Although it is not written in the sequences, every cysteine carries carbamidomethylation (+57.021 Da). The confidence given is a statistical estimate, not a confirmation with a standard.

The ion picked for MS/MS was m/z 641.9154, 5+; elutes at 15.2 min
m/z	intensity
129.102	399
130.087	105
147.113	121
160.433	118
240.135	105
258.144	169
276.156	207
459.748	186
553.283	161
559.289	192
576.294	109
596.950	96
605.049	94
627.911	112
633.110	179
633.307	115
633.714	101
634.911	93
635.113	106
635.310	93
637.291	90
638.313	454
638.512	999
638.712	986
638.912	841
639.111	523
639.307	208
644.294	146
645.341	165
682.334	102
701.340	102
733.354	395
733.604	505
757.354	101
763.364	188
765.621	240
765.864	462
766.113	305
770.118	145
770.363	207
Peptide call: TREQENEEKEKEEKEKQDKEKQEEK
ID confidence: probable, 90%
Alternatives: nothing close
Molecular formula: C130H217N39O55 | Monoisotopic mass: 3204.5382 Da | Precursor mass error: +0.7 ppm | Intensity explained: 65% | Backbone bonds with an ion: 9 of 24 | Measured neutral mass: 3204.541 Da | Order not fixed by the main ion series: T1-E5, N6-E10, E13-E15, Q17-D18, K19-E23
Ion assignments:
precursor-17^5+: 638.512
precursor-17^5+ isotope: 638.712
precursor-17^5+ 2nd isotope: 638.912
precursor-17^5+ 3rd isotope: 639.111
b12^2+: 765.864
precursor-18^5+: 638.313
y1-18: 129.102
y2: 276.156
y13^3+: 559.289
b18^3+: 763.364
y7^2+: 459.748
y2-18: 258.144
y10^2+: 645.341
b5: 644.294
y1: 147.113
y1-17: 130.087
b16^3+: 682.334
b11^2+: 701.340
b12-17^2+: 757.354
b10^2+: 637.291

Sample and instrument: Biological source: Homo sapiens. Sample details: strain: HEK293T; medium: DMEM with 10% fetal calf serum and 2 mM glutamine; method: Q Exactive, HCD, label-free. Proteolysis was carried out with trypsin. The fragments were produced by HCD.